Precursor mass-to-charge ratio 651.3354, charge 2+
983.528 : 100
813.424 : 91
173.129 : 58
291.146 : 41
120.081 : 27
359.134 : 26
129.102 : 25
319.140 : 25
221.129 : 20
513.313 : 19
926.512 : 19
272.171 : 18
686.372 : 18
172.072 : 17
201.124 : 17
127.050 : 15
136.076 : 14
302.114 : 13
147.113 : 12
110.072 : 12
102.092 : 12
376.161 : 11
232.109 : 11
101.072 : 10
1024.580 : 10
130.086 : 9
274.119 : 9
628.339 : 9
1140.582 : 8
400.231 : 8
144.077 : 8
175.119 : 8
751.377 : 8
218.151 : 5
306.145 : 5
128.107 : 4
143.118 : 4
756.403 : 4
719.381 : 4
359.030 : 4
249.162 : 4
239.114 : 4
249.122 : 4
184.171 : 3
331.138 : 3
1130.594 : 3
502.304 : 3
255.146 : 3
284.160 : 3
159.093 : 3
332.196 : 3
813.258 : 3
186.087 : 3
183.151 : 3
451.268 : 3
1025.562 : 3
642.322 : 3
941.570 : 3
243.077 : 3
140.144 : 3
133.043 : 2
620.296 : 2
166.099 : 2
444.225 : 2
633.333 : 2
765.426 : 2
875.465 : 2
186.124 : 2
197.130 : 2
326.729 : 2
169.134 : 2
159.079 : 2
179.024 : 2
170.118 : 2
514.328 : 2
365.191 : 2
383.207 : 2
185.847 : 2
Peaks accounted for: y1 = 175.119 | y2 = 272.171 | y3 = 400.231 | y4 = 513.313 | y5 = 628.339 | y6 = 756.403 | y7 = 813.424 | y8 = 926.512 | y9 = 983.528 | y10 = 1130.594 | b1 = 172.072 | b2 = 319.140 | b3 = 376.161 | y2-NH3 = 255.146 | y3-NH3 = 383.207 | b2-NH3 = 302.114 | b3-NH3 = 359.134 | a1 = 144.077 | a2 = 291.146 | precursor-H2O 2+ = 642.322 | internal GQ = 186.087 | imm(Q) = 101.072 | imm(F) = 120.081
Proposed peptide: [Carbamidomethyl]-NFGIGQDIQPR (0.80)
Precursor neutral mass: 1300.656 Da

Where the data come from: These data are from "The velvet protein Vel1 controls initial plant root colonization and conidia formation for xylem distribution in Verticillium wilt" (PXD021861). Origin (species): Verticillium dahliae JR2. Conditions of this sample: strain: JR2; material: mycelium; medium: potato dextrose medium; time: 72 h growth; extract: GFP-Trap affinity pull-down. Digestion of the proteins employed trypsin. The peptides were measured on Q Exactive HF. The software merged each recognised isotope cluster into one peak at charge 1.